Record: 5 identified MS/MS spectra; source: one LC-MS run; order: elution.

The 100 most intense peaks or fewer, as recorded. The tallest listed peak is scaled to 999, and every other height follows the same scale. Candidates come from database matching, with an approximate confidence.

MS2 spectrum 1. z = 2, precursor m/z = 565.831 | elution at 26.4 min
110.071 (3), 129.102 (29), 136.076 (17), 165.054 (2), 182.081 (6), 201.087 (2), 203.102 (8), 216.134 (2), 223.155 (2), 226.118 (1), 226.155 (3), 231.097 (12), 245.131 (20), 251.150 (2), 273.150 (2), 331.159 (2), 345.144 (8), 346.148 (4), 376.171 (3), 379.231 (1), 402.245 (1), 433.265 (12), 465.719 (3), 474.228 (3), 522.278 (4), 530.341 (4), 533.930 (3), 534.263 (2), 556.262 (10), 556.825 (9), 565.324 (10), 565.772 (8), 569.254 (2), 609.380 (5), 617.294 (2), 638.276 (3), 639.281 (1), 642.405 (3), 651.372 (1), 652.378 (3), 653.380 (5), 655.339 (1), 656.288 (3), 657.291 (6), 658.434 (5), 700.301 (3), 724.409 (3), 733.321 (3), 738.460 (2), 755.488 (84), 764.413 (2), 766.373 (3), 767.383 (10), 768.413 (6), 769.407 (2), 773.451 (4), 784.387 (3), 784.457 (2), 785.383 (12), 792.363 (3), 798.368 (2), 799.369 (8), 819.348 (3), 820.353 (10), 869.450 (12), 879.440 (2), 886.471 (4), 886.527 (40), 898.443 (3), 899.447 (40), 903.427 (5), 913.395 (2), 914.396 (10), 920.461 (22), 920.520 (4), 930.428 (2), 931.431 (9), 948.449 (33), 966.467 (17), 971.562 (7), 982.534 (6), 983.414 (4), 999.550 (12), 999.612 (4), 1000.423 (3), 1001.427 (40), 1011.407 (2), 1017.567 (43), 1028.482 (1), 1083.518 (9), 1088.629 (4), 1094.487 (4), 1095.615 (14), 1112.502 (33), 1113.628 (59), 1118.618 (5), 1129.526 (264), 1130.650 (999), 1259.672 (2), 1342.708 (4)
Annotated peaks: 245.131 -> b2, 376.171 -> b3, 402.245 -> y3, 530.341 -> y4, 556.825 -> p-H2O++, 658.434 -> y5, 738.460 -> y6-NH3, 755.488 -> y6, 886.527 -> y7, 971.562 -> a8, 982.534 -> b8-NH3, 999.550 -> b8, 999.612 -> y8, 1130.650 -> p
Likeliest peptide: MLMPKKNRI (confidence 90%)
Share of listed intensity explained: 56% | Bond coverage: 7 of 8

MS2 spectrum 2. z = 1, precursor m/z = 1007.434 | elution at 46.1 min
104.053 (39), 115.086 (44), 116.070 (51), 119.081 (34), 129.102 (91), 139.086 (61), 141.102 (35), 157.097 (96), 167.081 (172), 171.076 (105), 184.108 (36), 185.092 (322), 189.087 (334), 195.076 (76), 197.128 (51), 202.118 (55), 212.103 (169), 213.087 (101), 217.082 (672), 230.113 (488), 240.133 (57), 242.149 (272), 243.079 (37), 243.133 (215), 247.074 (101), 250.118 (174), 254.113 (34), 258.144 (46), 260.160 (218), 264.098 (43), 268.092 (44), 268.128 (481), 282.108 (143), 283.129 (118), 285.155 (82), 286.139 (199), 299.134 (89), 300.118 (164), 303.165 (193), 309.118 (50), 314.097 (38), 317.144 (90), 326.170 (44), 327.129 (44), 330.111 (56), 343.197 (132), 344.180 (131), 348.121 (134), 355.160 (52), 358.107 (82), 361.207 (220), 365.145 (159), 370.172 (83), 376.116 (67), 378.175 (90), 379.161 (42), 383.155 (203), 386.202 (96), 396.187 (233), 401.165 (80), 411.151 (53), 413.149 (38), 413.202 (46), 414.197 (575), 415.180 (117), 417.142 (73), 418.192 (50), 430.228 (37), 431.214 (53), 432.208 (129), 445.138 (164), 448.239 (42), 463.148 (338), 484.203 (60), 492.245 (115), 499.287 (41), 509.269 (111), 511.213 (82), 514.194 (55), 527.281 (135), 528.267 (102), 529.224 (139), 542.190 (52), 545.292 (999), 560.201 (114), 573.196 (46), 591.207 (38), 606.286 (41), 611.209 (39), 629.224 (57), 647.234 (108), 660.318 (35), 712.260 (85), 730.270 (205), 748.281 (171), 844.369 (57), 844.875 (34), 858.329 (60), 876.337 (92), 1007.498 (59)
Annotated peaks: 104.053 -> imm(M), 189.087 -> a2, 217.082 -> b2, 242.149 -> y2-H2O, 260.160 -> y2, 268.128 -> internal PST-H2O, 282.108 -> internal DPS-H2O, 286.139 -> internal PST, 299.134 -> internal STQ-H2O, 300.118 -> internal DPS, 317.144 -> internal STQ, 343.197 -> y3-H2O, 348.121 -> b3, 358.107 -> internal EMD-H2O, 361.207 -> y3, 376.116 -> internal EMD, 401.165 -> internal DPST, 414.197 -> internal PSTQ, 430.228 -> y4-H2O, 431.214 -> y4-NH3, 445.138 -> b4-H2O, 448.239 -> y4, 463.148 -> b4, 527.281 -> y5-H2O, 528.267 -> y5-NH3, 542.190 -> b5-H2O, 545.292 -> y5, 560.201 -> b5, 629.224 -> b6-H2O, 647.234 -> b6, 660.318 -> y6, 730.270 -> b7-H2O, 748.281 -> b7, 858.329 -> b8-H2O, 876.337 -> b8
Likeliest peptide: SEMDPSTQI (confidence 99%)
Share of listed intensity explained: 53% | Bond coverage: 7 of 8

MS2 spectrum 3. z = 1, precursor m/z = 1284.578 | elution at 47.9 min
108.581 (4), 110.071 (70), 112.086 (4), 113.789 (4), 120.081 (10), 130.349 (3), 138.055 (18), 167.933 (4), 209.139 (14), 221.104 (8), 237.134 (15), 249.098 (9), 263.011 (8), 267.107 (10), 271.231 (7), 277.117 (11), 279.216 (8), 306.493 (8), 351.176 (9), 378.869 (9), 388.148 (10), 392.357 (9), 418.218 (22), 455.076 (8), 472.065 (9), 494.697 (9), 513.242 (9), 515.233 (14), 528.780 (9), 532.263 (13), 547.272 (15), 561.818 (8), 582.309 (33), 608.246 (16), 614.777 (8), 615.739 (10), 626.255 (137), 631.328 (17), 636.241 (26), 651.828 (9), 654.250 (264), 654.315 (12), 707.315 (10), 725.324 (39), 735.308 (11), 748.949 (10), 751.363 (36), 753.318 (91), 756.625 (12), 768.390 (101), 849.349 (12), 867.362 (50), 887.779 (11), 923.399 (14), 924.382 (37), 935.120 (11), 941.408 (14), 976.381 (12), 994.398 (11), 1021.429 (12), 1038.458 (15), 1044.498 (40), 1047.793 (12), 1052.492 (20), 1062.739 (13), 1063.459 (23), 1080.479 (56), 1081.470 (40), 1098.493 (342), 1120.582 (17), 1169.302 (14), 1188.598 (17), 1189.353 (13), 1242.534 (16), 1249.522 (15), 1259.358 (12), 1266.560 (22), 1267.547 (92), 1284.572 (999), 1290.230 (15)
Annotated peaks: 110.071 -> imm(H), 112.086 -> imm(R-NH3), 120.081 -> imm(F), 209.139 -> internal HV-CO, 237.134 -> internal HV, 249.098 -> internal EH-H2O, 267.107 -> internal EH, 277.117 -> internal EF, 351.176 -> internal HVN, 388.148 -> b3, 418.218 -> y3, 513.242 -> internal FEHV, 532.263 -> y4, 626.255 -> a5, 631.328 -> y5, 636.241 -> b5-H2O, 654.250 -> b5, 725.324 -> a6, 735.308 -> b6-H2O, 751.363 -> y6-NH3, 753.318 -> b6, 768.390 -> y6, 849.349 -> b7-H2O, 867.362 -> b7, 924.382 -> b8, 1044.498 -> y8, 1052.492 -> a9, 1063.459 -> b9-NH3, 1080.479 -> b9, 1266.560 -> p-H2O, 1267.547 -> p-NH3, 1284.572 -> p
Likeliest peptide: (-17.03)-QEFEHVNGRW (confidence 99%)
Share of listed intensity explained: 71% | Bond coverage: 8 of 9

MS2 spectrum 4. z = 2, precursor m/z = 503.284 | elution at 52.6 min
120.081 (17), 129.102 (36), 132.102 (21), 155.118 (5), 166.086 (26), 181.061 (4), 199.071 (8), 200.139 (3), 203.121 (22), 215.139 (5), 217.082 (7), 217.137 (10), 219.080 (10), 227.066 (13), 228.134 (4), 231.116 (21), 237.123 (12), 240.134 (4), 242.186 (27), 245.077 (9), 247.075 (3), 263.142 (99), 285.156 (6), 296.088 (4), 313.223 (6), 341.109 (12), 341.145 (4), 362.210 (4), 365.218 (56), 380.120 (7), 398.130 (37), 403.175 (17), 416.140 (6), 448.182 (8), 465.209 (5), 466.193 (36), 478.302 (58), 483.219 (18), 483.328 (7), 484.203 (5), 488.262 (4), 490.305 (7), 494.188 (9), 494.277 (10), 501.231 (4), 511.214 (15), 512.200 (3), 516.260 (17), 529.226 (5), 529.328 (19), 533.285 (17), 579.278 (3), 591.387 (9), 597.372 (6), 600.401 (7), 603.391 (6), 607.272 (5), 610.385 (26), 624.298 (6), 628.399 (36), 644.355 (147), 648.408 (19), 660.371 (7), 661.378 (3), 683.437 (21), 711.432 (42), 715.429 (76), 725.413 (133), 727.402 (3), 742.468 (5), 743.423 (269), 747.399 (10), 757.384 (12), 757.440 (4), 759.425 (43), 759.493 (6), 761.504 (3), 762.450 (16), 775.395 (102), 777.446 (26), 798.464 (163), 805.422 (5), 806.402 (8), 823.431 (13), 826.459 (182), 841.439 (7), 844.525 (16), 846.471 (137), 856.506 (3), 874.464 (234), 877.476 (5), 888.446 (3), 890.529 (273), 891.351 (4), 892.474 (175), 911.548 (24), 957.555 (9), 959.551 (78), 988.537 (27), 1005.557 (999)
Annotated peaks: 132.102 -> y1, 219.080 -> a2, 247.075 -> b2, 263.142 -> y2, 362.210 -> y3, 403.175 -> b3, 488.262 -> a4, 490.305 -> y4, 494.277 -> p-H2O++, 516.260 -> b4, 529.328 -> internal MRIK, 603.391 -> y5, 644.355 -> b5, 715.429 -> a6, 725.413 -> b6-H2O, 742.468 -> y6-NH3, 743.423 -> b6, 759.493 -> y6, 846.471 -> a7, 874.464 -> b7, 890.529 -> y7, 1005.557 -> p
Likeliest peptide: DMRIKVMI (confidence 99%)
Share of listed intensity explained: 60% | Bond coverage: 7 of 7
Probably co-isolated: EDNGIIKAF/2 at m/z 503.76, with 166.086 -> y1, 237.123 -> y2, 245.077 -> b2, 365.218 -> y3, 416.140 -> b4, 478.302 -> y4, 529.226 -> b5, 591.387 -> y5, 648.408 -> y6, 762.450 -> y7, 841.439 -> b8, 877.476 -> y8

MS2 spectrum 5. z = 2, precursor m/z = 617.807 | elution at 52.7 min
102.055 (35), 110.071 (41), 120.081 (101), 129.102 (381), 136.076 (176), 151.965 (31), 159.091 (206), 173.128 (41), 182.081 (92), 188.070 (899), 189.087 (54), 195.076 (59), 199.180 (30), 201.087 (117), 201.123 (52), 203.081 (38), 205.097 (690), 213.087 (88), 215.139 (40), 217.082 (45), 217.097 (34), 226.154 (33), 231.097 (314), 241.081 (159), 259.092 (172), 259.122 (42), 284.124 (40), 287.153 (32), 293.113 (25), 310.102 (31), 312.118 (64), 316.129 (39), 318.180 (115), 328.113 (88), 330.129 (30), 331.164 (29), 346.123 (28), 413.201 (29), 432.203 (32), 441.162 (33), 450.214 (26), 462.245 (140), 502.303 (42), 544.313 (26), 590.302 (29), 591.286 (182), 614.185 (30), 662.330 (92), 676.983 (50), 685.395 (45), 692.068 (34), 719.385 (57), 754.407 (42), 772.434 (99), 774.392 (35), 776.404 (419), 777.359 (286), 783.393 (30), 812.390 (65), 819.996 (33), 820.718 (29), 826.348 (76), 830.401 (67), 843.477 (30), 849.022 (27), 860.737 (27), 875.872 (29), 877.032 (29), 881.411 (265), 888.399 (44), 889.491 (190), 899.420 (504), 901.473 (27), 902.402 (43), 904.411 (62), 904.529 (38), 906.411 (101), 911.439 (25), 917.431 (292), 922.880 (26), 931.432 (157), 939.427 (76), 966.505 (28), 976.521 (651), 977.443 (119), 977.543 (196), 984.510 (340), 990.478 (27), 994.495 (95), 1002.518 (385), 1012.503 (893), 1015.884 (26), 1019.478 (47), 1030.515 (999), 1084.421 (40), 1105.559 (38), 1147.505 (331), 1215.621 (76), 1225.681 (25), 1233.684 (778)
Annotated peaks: 102.055 -> a1, 159.091 -> imm(W), 173.128 -> internal SL-CO, 189.087 -> internal TS, 201.123 -> internal SL, 205.097 -> y1, 217.082 -> internal ES, 231.097 -> a2, 241.081 -> b2-H2O, 259.092 -> b2, 318.180 -> y2, 328.113 -> b3-H2O, 346.123 -> b3, 450.214 -> b9-H2O++, 719.385 -> y6, 776.404 -> y7, 812.390 -> b8-H2O, 830.401 -> b8, 889.491 -> y8, 899.420 -> b9-H2O, 917.431 -> b9, 976.521 -> y9, 1002.518 -> a10, 1012.503 -> b10-H2O, 1030.515 -> b10, 1105.559 -> y10
Likeliest peptide: EESLGRGTSLW (confidence 99%)
Share of listed intensity explained: 48% | Bond coverage: 8 of 10

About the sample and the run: Taxon: Homo sapiens. Conditions of this sample: strain: C8166; material: T cell line cells; treatment: uninfected; extract: HLA class I-bound peptides (W6/32 immunoprecipitation). The analysis was done without digesting the sample with a protease. MS/MS acquired on Orbitrap Fusion Lumos.